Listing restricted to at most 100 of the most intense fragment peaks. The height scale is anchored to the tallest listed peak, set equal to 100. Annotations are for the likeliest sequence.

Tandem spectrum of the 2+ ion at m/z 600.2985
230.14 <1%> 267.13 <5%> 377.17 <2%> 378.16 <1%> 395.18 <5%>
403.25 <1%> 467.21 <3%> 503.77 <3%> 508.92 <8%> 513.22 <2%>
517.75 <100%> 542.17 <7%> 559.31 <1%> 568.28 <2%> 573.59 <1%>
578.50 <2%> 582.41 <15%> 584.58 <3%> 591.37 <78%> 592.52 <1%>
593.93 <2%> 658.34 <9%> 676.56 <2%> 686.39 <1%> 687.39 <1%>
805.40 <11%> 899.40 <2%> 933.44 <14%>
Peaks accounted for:
267.13 y2
395.18 y3
559.31 b4
658.34 b5
805.40 b6
933.44 b7
377.17 y3-H2O
591.37 prec-H2O++
ID: [TMT6plex]-AGSNVM[Oxidation]QTF, firm, 99%
Molecular formula: C48[13C]4H83N12[15N]O17S; Error: -2.6 ppm; Intensity explained: 44%; Bond coverage: 4 of 8; Neutral mass: 1198.582 Da; Specificity: one end was not made by the enzyme; Order not fixed by the main ion series: A1-N4, T8-F9

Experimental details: Derived from Rattus norvegicus. Recorded for this sample: strain: Han Wistar (RjHan:WI); time: 12 weeks on diet; diet: CDAA and CSAA animals mixed in one TMT plex. Digest: trypsin. The mass spectrometer used was Orbitrap Fusion Lumos, with CID as the fragmentation method. Low-resolution MS/MS; allow 0.5 m/z on fragment masses.